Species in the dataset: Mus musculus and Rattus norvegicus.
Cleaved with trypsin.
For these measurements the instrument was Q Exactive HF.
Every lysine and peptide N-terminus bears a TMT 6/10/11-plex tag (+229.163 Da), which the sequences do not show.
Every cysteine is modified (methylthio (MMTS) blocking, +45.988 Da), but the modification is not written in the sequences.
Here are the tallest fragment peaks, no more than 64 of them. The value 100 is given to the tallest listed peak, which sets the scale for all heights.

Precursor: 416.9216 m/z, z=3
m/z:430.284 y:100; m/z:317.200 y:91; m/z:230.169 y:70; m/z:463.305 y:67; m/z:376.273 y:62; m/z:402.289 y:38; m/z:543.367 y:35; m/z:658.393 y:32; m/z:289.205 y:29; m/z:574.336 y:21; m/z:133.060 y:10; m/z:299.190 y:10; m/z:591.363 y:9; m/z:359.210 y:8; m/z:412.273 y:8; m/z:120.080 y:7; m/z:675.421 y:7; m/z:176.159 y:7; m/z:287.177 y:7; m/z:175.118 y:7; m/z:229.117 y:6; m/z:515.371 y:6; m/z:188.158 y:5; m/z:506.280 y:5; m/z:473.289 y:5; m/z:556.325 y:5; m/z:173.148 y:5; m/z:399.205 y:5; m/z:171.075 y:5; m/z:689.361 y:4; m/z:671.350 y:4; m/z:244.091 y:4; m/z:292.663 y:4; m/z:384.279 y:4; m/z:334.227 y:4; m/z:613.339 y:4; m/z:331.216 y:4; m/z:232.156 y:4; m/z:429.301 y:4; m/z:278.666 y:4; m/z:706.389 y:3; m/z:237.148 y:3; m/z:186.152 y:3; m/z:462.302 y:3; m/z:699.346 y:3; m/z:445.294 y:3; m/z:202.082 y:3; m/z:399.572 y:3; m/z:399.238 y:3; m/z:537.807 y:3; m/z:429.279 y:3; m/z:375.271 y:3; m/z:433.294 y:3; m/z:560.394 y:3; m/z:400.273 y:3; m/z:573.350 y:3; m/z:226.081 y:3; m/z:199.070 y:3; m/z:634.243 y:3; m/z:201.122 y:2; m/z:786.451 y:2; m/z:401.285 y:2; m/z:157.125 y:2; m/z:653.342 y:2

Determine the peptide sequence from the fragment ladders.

The precursor at m/z 416.9216 with charge 3+ has a neutral mass of 1247.743 Da.

y series, reading in from the C-terminus, initial value water plus a proton (19.018):
y1 376.273: +357.255 = K(+229.16)
y2 463.305: +87.032 = S
y3 591.363: +128.058 = Q
y4 706.389: +115.026 = D
Spacing between the final y ion and MH+: 542.36 = a gap that this step does not resolve

b series, N-terminal end first, starting from the mass of a proton (1.007):
b1 317.200: +316.193 = S with the terminal +229.16
b2 430.284: +113.084 = L/I
b3 543.367: +113.083 = L/I
b4 658.393: +115.026 = D
b5 786.451: +128.058 = Q
Mass difference, last b ion to MH+ minus H2O: 444.29 = possibly K(+229.16) + S (order not shown)

SILDQSK matches; calculated mass 1247.749 Da. These steps cannot tell L from I.

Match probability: 99%
What each peak is: int. LD-CO 201.12 | int. LD 229.12 | whole tag 230.17 | y2 2+ 232.16 | int. DQ 244.09 | y3-H2O 2+ 287.18 | a1 289.21 | b1 317.20 | y1 376.27 | a2 402.29 | b2-H2O 412.27 | b2 430.28 | y2-H2O 445.29 | y2 463.31 | a3 515.37 | b3 543.37 | y3-H2O 573.35 | y3-NH3 574.34 | y3 591.36 | b4 658.39 | y4-NH3 689.36 | y4 706.39 | b5 786.45